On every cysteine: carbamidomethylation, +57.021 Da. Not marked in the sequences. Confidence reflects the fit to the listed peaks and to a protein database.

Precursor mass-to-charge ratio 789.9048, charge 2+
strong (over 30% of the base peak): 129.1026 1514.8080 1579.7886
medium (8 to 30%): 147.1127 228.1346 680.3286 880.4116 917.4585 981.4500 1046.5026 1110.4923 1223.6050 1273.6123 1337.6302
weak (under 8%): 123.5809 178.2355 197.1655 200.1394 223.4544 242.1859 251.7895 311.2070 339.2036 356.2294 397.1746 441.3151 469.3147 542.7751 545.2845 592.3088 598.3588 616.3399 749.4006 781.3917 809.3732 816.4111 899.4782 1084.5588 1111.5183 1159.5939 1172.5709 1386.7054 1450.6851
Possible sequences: {"KINLETAEASDM[Oxidation]IK": "99%"}
Elemental formula: C66H115N17O25S | Mass error: -1.3 ppm | Backbone bonds with an ion: 10 of 13 | Measured neutral mass: 1577.795 Da
Assignments: 147.11 is y1, 680.33 is y6, 809.37 is y7, 880.41 is y8, 981.45 is y9, 1110.49 is y10, 1223.61 is y11, 1337.63 is y12, 1450.69 is y13, 242.19 is b2, 356.23 is b3, 469.31 is b4, 598.36 is b5, 899.48 is b8, 1172.57 is b11, 129.10 is y1-18, 816.41 is y8-64, 917.46 is y9-64, 1046.50 is y10-64, 1386.71 is y13-64, 339.20 is b3-17, 441.32 is a4, 781.39 is precursor-17^2+

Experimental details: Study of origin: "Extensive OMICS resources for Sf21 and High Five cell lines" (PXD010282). Organisms in this study: Spodoptera frugiperda and Trichoplusia ni. Recorded for this sample: strain: High Five; material: cells; extract: tryptic peptides, high pH reversed-phase prefractionated; method: MaxQuant Andromeda peak list, HCD FTMS. The peptides come from proteins digested with trypsin. These are deconvoluted peaks, so an ion of higher charge, the precursor included, can appear at its 1+ m/z.